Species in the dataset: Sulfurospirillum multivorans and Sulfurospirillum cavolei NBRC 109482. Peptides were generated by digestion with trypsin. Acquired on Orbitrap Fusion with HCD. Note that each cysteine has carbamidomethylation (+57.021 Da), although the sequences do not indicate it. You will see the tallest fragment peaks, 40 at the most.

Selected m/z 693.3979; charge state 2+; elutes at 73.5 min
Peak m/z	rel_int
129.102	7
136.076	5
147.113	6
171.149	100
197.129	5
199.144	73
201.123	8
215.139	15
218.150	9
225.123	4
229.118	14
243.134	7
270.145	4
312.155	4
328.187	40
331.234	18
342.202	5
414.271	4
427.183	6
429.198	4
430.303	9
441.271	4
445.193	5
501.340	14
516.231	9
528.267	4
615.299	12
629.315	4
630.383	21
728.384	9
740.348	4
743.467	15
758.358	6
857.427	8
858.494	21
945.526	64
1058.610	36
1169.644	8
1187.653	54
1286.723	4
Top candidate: VVELSDIEAVLAK, 99%
Chemical formula: C62H108N14O21 | Precursor error: -0.1 ppm | Matched intensity: 87% | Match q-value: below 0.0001 | Observed mass: 1384.781 Da
Fragment assignments:
129.102 → y1-H2O
147.113 → y1
171.149 → a2
199.144 → b2
201.123 → y2-NH3
215.139 → int EL-CO
218.150 → y2
225.123 → int EL-H2O
229.118 → int VE
243.134 → int EL
328.187 → b3
331.234 → y3
342.202 → int VEL
429.198 → int DIEA
430.303 → y4
441.271 → b4
445.193 → int ELSD
501.340 → y5
630.383 → y6
743.467 → y7
858.494 → y8
945.526 → y9
1058.610 → y10
1169.644 → y11-H2O
1187.653 → y11
1286.723 → y12